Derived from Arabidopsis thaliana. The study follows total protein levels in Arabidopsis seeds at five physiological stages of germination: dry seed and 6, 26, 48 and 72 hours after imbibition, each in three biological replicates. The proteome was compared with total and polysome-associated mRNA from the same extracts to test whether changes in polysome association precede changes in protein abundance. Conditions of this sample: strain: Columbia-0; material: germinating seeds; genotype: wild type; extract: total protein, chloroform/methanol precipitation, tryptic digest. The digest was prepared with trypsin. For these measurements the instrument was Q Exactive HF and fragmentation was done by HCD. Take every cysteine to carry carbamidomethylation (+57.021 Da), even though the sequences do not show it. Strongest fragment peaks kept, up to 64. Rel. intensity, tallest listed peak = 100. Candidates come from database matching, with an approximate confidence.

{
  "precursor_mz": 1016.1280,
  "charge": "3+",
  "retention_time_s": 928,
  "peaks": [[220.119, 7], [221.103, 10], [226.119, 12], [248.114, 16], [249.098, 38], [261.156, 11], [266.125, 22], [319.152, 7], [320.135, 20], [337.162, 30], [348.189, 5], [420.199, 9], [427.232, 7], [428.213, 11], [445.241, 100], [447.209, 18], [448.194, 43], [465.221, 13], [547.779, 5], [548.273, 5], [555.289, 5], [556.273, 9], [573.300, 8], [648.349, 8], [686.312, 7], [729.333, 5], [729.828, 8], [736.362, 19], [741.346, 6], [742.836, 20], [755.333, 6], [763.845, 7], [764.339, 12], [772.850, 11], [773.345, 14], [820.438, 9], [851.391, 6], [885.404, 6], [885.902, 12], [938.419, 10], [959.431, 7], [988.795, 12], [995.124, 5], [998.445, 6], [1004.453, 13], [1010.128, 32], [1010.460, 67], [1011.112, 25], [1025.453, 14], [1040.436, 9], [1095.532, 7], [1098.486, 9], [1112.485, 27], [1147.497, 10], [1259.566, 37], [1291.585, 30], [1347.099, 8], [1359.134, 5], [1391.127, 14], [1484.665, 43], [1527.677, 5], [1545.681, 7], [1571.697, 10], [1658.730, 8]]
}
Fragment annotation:
226.12	int(QP)
248.11	b2-H2O
249.10	b2-NH3
261.16	y2
266.13	b2
319.15	b3-H2O
320.14	b3-NH3
337.16	b3
348.19	y3
427.23	y4-H2O
428.21	y4-NH3
445.24	y4
447.21	b4-H2O
448.19	b4-NH3
465.22	b4
547.78	b10-H2O 2+
548.27	b10-NH3 2+
555.29	y5-H2O
556.27	y5-NH3
573.30	y5
648.35	int(PGKEHV)
686.31	b12-NH3 2+
729.33	b13-H2O 2+
729.83	b13-NH3 2+
736.36	y6
742.84	y13 2+
772.85	b14-H2O 2+
773.35	b14-NH3 2+
851.39	y7
885.40	b16-H2O 2+
885.90	b16-NH3 2+
938.42	y8
959.43	b17-NH3 2+
1010.13	parent-H2O 3+
1010.46	parent-H2O 3+ 13C
1025.45	y9
1095.53	b10-NH3
1098.49	b20 2+
1112.49	y10
1147.50	b21-NH3 2+
1291.59	y23 2+
1347.10	y24-NH3 2+
1359.13	y25-CH4SO 2+
1391.13	y25 2+
1484.67	y13
1545.68	b14-NH3
1571.70	y14
1658.73	y15
Candidate: QHAQPGKEHVM[+15.9949]ESSPQFSSSDYQPSNK
ID confidence: 98%
Next best: -
PTMs: oxidation on M11; Theoretical neutral mass: 3045.3523 Da; Mass error: +3.2 ppm; Measured neutral mass: 3045.362 Da; Residues the ladder does not order: Q1-H2, P5-E12, P15-F17, N26-K27